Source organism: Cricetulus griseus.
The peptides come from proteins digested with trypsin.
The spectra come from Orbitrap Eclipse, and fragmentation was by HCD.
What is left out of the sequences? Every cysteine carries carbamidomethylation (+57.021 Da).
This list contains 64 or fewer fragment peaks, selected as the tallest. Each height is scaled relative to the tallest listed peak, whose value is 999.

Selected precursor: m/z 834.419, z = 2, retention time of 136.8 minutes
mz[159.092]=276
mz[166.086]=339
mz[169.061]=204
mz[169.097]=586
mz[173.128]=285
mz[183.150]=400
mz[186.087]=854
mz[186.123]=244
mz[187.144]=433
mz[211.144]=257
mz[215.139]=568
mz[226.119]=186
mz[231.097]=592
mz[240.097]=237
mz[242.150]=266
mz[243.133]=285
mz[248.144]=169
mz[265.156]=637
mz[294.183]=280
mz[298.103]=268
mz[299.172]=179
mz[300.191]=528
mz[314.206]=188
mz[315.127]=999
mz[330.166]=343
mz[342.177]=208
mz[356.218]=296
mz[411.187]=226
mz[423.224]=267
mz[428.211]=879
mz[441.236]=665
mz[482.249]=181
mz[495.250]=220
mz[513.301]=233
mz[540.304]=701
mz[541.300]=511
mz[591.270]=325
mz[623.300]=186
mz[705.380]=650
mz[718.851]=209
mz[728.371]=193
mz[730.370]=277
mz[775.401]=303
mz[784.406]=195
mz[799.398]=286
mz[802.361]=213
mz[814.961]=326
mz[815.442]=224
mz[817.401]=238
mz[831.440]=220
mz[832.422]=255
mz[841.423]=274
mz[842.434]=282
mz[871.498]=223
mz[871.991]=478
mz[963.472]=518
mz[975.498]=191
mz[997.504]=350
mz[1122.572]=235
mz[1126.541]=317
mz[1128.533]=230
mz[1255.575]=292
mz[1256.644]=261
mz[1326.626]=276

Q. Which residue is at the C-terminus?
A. Phenylalanine (F)

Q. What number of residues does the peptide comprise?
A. Its length is 15 residues.

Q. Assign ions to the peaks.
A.
* 166.086 = y1
* 265.156 = y2
* 495.250 = y4
* 705.380 = y6
* 186.087 = b2
* 315.127 = b3
* 428.211 = b4
* 541.300 = b5
* 775.401 = b7
* 832.422 = b8
* 963.472 = b9
* 169.061 = b2-NH3
* 298.103 = b3-NH3
* 411.187 = b4-NH3
* 1256.644 = b12-H2O
* 513.301 = a5
* 330.166 = TEV internal
* 356.218 = ELI internal
* 441.236 = PITE internal
* 540.304 = PITEV internal

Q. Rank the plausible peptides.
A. GQELIYAGMPITEVF
Confidence: 0.99

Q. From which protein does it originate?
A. ATP-citrate synthase (Acly, A0A9J7GE25), residues 849 to 863 (not unique: other genes encoding it, 5).